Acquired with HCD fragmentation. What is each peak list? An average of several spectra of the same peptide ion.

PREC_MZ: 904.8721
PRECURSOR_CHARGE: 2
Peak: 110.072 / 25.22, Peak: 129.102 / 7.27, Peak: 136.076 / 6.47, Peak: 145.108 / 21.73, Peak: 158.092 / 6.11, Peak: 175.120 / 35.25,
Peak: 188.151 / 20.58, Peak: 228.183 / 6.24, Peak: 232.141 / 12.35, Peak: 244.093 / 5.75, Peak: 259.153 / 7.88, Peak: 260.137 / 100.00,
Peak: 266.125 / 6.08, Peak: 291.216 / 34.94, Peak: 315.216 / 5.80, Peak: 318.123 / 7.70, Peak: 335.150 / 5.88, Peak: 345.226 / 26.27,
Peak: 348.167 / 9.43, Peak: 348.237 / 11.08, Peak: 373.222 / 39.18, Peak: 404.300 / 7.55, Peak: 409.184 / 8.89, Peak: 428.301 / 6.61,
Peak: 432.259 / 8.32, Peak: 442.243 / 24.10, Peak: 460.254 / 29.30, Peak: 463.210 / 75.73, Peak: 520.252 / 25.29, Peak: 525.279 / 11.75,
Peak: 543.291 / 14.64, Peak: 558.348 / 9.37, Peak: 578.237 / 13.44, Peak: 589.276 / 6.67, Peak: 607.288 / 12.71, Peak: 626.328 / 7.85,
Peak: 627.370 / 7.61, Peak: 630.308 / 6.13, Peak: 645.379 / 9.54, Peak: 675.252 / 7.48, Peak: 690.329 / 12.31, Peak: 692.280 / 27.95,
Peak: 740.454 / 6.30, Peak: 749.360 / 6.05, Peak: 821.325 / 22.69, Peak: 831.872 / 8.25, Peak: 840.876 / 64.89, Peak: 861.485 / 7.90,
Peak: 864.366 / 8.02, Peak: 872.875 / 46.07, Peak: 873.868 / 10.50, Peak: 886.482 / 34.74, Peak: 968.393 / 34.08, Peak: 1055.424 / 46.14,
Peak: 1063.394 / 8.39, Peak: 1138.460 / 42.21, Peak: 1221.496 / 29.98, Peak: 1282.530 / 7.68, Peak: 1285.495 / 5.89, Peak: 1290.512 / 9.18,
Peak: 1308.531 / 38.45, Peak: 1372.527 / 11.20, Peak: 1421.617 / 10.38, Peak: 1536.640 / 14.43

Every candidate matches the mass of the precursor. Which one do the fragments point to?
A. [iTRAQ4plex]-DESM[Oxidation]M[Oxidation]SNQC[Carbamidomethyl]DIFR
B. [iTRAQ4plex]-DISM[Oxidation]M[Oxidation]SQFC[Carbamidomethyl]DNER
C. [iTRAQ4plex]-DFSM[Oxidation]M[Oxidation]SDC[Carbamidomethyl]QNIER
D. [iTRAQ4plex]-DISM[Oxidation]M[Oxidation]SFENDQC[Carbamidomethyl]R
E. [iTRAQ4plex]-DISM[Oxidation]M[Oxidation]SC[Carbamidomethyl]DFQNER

D

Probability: 99%
Marked peaks:
- y1, 175.120
- y2, 335.150
- y3, 463.210
- y4, 578.237
- y5, 692.280
- y6, 821.325
- y7, 968.393
- y8, 1055.424
- y10²⁺, 675.252
- b1, 260.137
- b2, 373.222
- b3, 460.254
- b4, 607.288
- y1-NH3, 158.092
- y2-NH3, 318.123
- y9-CH4SO, 1138.460
- y10-CH4SO, 1285.495
- y11-CH4SO, 1372.527
- b3-H2O, 442.243
- b4-CH4SO, 543.291
- b4-H2O, 589.276
- b5-CH4SO, 690.329
- b10-CH4SO, 1282.530
- a1, 232.141
- a2, 345.226
- a3, 432.259
- precursor-CH4SO²⁺, 872.875
- internal EN, 244.093
- intact tag, 145.108